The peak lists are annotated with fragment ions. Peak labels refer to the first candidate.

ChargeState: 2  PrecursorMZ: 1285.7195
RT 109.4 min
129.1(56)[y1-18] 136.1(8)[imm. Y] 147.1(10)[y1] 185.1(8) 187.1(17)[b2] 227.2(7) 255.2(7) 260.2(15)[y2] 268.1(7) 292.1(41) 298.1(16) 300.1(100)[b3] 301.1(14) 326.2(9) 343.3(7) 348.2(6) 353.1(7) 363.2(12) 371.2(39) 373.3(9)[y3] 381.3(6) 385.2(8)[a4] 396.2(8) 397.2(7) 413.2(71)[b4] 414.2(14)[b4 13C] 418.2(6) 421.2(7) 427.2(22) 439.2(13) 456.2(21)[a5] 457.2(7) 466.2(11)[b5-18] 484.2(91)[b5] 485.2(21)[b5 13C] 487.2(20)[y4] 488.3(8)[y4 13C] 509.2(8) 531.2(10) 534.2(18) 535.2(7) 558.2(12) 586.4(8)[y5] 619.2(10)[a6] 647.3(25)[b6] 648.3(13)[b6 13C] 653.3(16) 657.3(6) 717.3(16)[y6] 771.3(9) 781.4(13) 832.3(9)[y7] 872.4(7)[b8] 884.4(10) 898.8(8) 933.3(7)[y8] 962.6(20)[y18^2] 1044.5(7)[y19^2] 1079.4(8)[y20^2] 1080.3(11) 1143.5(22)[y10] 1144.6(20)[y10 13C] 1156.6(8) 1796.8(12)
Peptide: DALLAYKPGILSGQPLTDMVNLLK - 99%
Formula: C117H196N28O34S
Error: +2.1 ppm
Intensity explained: 62%
Organism: Salmonella phage
Neutral mass: 2569.424 Da

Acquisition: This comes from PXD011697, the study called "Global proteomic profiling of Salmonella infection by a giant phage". The sample analysed here came from Salmonella phage SPN3US. Sample conditions: material: cells; medium: M9CA medium with glucose. Digest: trypsin. Spectra were acquired on Orbitrap Fusion Lumos. Fragment masses are of low resolution, good to about 0.5 m/z.